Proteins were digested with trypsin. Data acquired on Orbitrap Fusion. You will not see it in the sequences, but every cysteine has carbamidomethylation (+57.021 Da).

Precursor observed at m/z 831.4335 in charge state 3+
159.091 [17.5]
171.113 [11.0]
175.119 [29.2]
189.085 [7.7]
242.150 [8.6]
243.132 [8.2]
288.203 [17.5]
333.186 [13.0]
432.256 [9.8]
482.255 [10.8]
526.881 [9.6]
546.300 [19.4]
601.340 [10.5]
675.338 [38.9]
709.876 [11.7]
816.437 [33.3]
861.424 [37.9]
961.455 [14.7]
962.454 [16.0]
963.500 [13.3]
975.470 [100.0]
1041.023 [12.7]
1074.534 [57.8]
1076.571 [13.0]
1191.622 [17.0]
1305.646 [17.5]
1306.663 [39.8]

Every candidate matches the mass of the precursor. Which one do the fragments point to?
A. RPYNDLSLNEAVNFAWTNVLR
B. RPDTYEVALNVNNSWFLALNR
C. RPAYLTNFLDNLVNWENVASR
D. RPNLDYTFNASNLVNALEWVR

Pick C, RPAYLTNFLDNLVNWENVASR. Ion matches (b and y): 2 for A, 3 for B, 16 for C and 1 for D.

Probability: 90%
Interpreted peaks: y8 = 975.470, y9 = 1074.534, y6 = 675.338, y7 = 861.424, b7 = 816.437, y1 = 175.119, y5 = 546.300, immonium W = 159.091, b11 = 1305.646, b10 = 1191.622, b8 = 963.500, b9 = 1076.571, y3 = 333.186, b12^2 = 709.876, internal VA = 171.113, b8^2 = 482.255, b5 = 601.340, y4 = 432.256